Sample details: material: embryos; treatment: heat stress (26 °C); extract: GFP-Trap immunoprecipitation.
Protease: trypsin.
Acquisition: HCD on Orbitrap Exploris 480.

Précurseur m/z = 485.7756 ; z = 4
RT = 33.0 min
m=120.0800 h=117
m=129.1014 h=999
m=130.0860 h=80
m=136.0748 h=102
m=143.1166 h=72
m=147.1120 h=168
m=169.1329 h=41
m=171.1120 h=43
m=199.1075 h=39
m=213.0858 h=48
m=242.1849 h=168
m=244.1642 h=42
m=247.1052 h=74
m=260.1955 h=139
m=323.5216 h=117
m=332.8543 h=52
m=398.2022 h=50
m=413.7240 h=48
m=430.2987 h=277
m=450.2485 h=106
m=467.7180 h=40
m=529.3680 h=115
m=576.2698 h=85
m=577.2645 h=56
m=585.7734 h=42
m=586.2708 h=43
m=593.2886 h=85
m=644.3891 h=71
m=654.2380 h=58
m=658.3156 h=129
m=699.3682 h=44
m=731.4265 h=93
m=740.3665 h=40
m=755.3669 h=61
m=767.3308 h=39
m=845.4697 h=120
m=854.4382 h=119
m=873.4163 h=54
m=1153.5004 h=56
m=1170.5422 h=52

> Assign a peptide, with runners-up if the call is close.
1. IKPN[+0.9840]GKPYPVNSDVGILK, 90%

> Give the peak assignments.
ion	m/z
y1-H2O	129.1014
y1-NH3	130.0860
Y immonium	136.0748
y1	147.1120
b2	242.1849
y2	260.1955
b9+++	332.8543
int. KPN[+0.9840]G	398.2022
y4	430.2987
b8++	450.2485
y5	529.3680
y6	644.3891
int. PN[+0.9840]GKPY	658.3156
y7	731.4265
y8	845.4697

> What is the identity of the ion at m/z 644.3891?
The ion at m/z 644.3891 is y6, corresponding to the last 6 residues (DVGILK), charge 1+.

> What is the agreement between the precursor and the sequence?
m/z calculated: 485.7767. Resulting error: -2.4 ppm.

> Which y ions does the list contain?
y1, y2, y4, y5, y6, y7 and y8.